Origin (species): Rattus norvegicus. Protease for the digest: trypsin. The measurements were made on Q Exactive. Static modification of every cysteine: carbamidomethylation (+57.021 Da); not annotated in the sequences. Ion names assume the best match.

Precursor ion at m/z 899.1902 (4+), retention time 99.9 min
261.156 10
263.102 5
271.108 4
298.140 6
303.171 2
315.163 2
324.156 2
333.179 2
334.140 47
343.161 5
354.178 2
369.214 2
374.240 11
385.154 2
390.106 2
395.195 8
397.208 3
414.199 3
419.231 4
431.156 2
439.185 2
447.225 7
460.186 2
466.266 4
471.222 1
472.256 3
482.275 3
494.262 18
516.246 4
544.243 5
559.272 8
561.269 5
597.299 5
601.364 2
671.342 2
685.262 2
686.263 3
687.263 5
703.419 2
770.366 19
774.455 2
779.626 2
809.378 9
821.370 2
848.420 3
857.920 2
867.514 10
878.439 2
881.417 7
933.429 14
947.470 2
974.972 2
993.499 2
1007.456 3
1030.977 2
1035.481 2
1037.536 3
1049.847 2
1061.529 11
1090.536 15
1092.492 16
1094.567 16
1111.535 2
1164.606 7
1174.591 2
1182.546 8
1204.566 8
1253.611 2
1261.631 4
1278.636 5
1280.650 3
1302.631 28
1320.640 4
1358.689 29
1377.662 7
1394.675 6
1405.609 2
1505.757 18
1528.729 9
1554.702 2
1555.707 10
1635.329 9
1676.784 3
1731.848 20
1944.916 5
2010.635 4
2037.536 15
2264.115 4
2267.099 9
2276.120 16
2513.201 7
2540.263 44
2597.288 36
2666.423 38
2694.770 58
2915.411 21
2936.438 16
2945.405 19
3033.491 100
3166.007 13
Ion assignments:
- 333.179: y(3)
- 559.272: y(5)
- 770.366: y(7)
- 933.429: y(8)
- 1061.529: y(9)
- 1261.631: y(11)
- 1358.689: y(12)
- 1505.757: y(13)
- 1731.848: y(15)
- 2540.263: y(22)
- 2936.438: y(26)
- 3033.491: y(27)
- 1049.847: y(28)+++
- 334.140: b(3)
- 447.225: b(4)
- 561.269: b(5)
- 315.163: y(3)-H2O
- 671.342: y(12)-NH3++
- 857.920: y(15)-NH3++
- 544.243: b(5)-NH3
- 419.231: a(4)
- 298.140: int. PEA
- 324.156: int. PPE
- 343.161: int. DLN
- 354.178: int. PQQ
- 395.195: int. PPEA
- 397.208: int. PEAV
- 439.185: int. PDPE
- 471.222: int. PEFP
- 482.275: int. PQQK
- 494.262: int. PPEAV
- 597.299: int. PQQKD
Assignment: AFDLNPPEAVPQQKDPDPEFPTVKYPNPEEGK
Confidence: highly likely
Modifications: none | Chemical formula: C163H241N39O53 | Mass error: -1.3 ppm | Matched intensity: 44% | Cleavages seen: 14 of 31 | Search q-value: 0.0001 | Species: Rattus norvegicus | Neutral mass: 3592.732 Da